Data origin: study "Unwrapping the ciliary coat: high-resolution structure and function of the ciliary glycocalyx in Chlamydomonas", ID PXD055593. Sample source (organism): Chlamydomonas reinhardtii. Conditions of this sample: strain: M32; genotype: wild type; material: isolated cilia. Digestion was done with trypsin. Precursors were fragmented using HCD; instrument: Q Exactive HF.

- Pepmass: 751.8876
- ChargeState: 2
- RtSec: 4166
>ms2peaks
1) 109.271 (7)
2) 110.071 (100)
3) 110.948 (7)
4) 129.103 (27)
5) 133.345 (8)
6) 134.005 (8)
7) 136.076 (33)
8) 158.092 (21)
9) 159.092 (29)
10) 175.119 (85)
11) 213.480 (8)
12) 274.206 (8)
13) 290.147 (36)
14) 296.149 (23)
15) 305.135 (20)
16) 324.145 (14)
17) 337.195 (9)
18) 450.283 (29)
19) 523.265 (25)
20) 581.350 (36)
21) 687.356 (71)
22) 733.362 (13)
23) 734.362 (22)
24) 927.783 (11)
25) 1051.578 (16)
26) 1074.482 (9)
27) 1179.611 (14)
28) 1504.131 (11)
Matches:
#1 HWQNLQDHIGVR - 85%
#2 something else - 15%
Modified residues: none; Chemical formula: C66H99N23O18; Calculated monoisotopic mass: 1501.7538 Da; Explained intensity: 46%; Bonds covered: 3 of 11; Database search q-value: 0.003; From protein: Dynein-1-beta heavy chain, flagellar inner arm I1 complex (DHC10, Q9MBF8); Taxon: Chlamydomonas reinhardtii; Order taken from the database: H1-W2, Q3-D7, H8-V11
Peak assignments: imm. H = 110.071, y1 = 175.119, y5 = 581.350, imm. W = 159.092, a2 = 296.149, y1-NH3 = 158.092, b2 = 324.145, y10 = 1179.611